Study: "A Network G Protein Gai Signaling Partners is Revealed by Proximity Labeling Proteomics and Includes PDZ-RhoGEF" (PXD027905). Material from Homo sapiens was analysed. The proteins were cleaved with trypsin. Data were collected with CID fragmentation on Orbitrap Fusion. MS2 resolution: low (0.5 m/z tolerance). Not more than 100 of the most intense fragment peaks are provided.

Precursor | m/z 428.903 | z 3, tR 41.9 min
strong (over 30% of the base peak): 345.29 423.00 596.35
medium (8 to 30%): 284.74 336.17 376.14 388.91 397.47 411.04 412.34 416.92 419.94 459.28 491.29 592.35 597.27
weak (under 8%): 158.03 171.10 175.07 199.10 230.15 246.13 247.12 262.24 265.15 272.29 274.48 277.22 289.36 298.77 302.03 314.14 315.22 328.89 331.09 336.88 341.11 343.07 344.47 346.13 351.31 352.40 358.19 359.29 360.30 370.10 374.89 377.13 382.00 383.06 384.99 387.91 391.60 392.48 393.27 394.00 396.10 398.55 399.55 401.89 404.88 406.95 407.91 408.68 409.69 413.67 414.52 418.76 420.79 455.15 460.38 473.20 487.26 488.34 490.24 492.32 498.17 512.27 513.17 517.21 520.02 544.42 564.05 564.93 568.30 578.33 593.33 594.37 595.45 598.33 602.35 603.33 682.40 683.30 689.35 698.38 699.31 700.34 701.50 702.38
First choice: (+229.16)-NDHPTDK(+229.16), firm, 99%
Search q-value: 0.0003; From protein: Zinc finger protein 638 (ZNF638, Q14966); Residues: 1799-1805; Protein's organism: Homo sapiens; Precursor neutral mass: 1283.687 Da
Explained peaks:
m/z 336.17: y4-H2O++
m/z 345.29: y4++
m/z 376.14: y1+
m/z 377.13: y1+ M+1
m/z 388.91: b5-H2O++
m/z 423.00: parent-H2O+++
m/z 459.28: b2+
m/z 460.38: b2+ M+1
m/z 491.29: y2+
m/z 492.32: y2+ M+1
m/z 568.30: a3+
m/z 578.33: b3-H2O+
m/z 592.35: y3+
m/z 593.33: y3+ M+1
m/z 596.35: b3+
m/z 597.27: b3+ M+1
m/z 689.35: y4+